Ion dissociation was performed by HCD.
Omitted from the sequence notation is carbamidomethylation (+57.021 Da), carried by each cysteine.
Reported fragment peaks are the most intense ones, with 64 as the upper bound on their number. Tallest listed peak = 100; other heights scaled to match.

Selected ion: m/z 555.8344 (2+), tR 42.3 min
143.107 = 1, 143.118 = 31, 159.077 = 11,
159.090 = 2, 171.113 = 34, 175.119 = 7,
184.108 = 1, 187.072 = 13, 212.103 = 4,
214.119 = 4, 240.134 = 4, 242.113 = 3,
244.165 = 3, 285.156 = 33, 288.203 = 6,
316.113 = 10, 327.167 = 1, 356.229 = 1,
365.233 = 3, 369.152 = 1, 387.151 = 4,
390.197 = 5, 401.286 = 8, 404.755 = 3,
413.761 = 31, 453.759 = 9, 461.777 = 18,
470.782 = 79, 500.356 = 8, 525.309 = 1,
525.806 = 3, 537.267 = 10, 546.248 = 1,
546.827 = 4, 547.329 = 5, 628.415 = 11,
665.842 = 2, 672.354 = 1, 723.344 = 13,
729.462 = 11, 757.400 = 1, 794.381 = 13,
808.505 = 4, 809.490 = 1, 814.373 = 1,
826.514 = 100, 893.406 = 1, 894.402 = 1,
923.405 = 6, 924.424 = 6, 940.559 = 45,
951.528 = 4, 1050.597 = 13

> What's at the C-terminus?
Arginine [R].

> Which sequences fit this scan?
AVNPTQVLIR (99%)

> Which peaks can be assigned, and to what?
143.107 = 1 unknown, 143.118 = 31 a2, 159.077 = 11 unknown,
159.090 = 2 unknown, 171.113 = 34 b2, 175.119 = 7 y1,
184.108 = 1 internal-NP-CO, 187.072 = 13 unknown, 212.103 = 4 internal-NP,
214.119 = 4 internal-VN, 240.134 = 4 unknown, 242.113 = 3 unknown,
244.165 = 3 unknown, 285.156 = 33 b3, 288.203 = 6 y2,
316.113 = 10 unknown, 327.167 = 1 internal-PTQ, 356.229 = 1 y6-H2O²⁺,
365.233 = 3 y6²⁺, 369.152 = 1 unknown, 387.151 = 4 unknown,
390.197 = 5 unknown, 401.286 = 8 y3, 404.755 = 3 y7-H2O²⁺,
413.761 = 31 y7²⁺, 453.759 = 9 unknown, 461.777 = 18 y8-H2O²⁺,
470.782 = 79 y8²⁺, 500.356 = 8 y4, 525.309 = 1 unknown,
525.806 = 3 unknown, 537.267 = 10 unknown, 546.248 = 1 unknown,
546.827 = 4 precursor-H2O²⁺, 547.329 = 5 precursor-H2O²⁺ isotope, 628.415 = 11 y5,
665.842 = 2 unknown, 672.354 = 1 unknown, 723.344 = 13 unknown,
729.462 = 11 y6, 757.400 = 1 unknown, 794.381 = 13 unknown,
808.505 = 4 y7-H2O, 809.490 = 1 y7-NH3, 814.373 = 1 unknown,
826.514 = 100 y7, 893.406 = 1 unknown, 894.402 = 1 unknown,
923.405 = 6 unknown, 924.424 = 6 unknown, 940.559 = 45 y8,
951.528 = 4 unknown, 1050.597 = 13 unknown

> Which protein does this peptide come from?
Transcription factor Sp4 (SP4, Q02446), residues 448 to 457.

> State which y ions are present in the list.
y1, y2, y3, y4, y5, y6, y7 and y8.

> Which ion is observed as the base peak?
You are looking at y7 at m/z 826.514, which corresponds to the last 7 residues (PTQVLIR), charge 1+.

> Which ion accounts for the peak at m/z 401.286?
m/z 401.286 is labelled y3, which refers to the last 3 residues (LIR), charge 1+.